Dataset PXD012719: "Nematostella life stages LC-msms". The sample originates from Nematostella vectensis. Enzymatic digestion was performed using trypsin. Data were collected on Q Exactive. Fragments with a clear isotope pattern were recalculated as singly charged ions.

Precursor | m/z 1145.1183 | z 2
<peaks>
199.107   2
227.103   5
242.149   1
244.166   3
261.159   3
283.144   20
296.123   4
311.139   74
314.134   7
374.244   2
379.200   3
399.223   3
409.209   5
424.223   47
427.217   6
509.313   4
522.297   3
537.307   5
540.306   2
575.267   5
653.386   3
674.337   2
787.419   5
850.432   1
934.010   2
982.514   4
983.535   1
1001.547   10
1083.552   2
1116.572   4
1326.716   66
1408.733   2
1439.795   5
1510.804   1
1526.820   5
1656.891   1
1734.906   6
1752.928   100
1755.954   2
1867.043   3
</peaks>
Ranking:
1) YFILPESLPLDTLLVDDTPK, very high, 99%
PTMs: none
Elemental formula: C108H169N21O33
Precursor error: +1.3 ppm
Order taken from the database: Y1-F2, P5-E6, P9-L10, T12-L13, D16-T18, P19-K20
Fragment ions:
244.166 y2 +PK
575.267 y5 +DDT
674.337 y6 +V
787.419 y7 +L
1001.547 y9 +TL
1116.572 y10 +D
1326.716 y12 +PL
1439.795 y13 +L
1526.820 y14 +S
1752.928 y16 +PE
311.139 b2 +YF
424.223 b3 +I
537.307 b4 +L
850.432 b7 +PES
983.535 y9-H2O
1734.906 y16-H2O
283.144 a2
509.313 a4
199.107 int TP
227.103 int PE
261.159 int FI
296.123 int PES-H2O
314.134 int PES
374.244 int FIL
427.217 int LPES
540.306 int PLDTL
653.386 int PLDTLL